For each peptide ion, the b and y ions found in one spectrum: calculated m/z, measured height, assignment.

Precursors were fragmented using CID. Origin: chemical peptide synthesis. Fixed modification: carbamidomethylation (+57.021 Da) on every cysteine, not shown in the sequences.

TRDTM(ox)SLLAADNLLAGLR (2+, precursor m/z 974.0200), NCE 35
756.473: 13 <y7>;
934.466: 1 <b8>;
942.537: 100 <y9>;
1013.574: 1 <y10>;
1126.658: 1 <y11>;
1191.567: 7 <b11>

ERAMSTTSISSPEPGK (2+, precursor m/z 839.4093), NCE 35
301.187: 44 <y3>;
430.230: 2 <y4>;
488.229: 2 <b4>;
527.282: 14 <y5>;
575.261: 2 <b5>;
614.314: 9 <y6>;
676.308: 3 <b6>;
701.346: 19 <y7>;
766.357: 2 <b15^2+>;
774.888: 36 <y15^2+>;
777.356: 4 <b7>;
814.430: 5 <y8>;
864.388: 4 <b8>;
901.463: 5 <y9>;
977.472: 23 <b9>;
1002.510: 4 <y10>;
1064.504: 14 <b10>;
1103.558: 4 <y11>;
1151.536: 37 <b11>;
1190.590: 3 <y12>;
1248.589: 4 <b12>;
1321.630: 2 <y13>;
1377.631: 100 <b13>;
1392.667: 6 <y14>;
1531.706: 5 <b15>

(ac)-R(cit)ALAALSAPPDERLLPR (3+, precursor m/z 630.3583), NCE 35
200.103: 2 <b1>;
271.140: 4 <b2>;
272.172: 2 <y2>;
327.724: 1 <y5^2+>;
384.224: 5 <b3>;
385.256: 1 <y3>;
392.245: 4 <y6^2+>;
449.759: 1 <y7^2+>;
455.261: 6 <b4>;
498.340: 2 <y4>;
526.298: 11 <b5>;
546.812: 100 <y9^2+>;
553.796: 2 <b11^2+>;
582.330: 47 <y10^2+>;
618.317: 10 <b12^2+>;
625.846: 2 <y11^2+>;
639.382: 8 <b6>;
682.388: 14 <y12^2+>;
717.907: 14 <y13^2+>;
726.414: 12 <b7>;
752.910: 1 <b14^2+>;
753.425: 16 <y14^2+>;
797.452: 8 <b8>;
809.967: 17 <y15^2+>;
845.486: 63 <y16^2+>;
857.978: 1 <b16^2+>

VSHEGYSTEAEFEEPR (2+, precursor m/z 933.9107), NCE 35
272.172: 8 <y2>;
324.167: 4 <b3>;
401.214: 20 <y3>;
453.209: 11 <b4>;
503.727: 3 <y8^2+>;
510.231: 4 <b5>;
530.257: 9 <y4>;
531.230: 5 <b10^2+>;
595.752: 3 <b11^2+>;
673.294: 27 <b6>;
677.325: 22 <y5>;
707.810: 2 <y12^2+>;
733.807: 1 <b13^2+>;
760.326: 4 <b7>;
806.368: 10 <y6>;
840.860: 100 <y14^2+>;
877.405: 23 <y7>;
884.376: 28 <y15^2+>;
990.416: 10 <b9>;
1006.448: 16 <y8>;
1061.453: 7 <b10>;
1107.495: 11 <y9>;
1190.496: 18 <b11>;
1194.527: 40 <y10>;
1337.564: 5 <b12>;
1357.591: 16 <y11>;
1414.612: 36 <y12>;
1466.607: 11 <b13>;
1543.655: 19 <y13>;
1595.650: 13 <b14>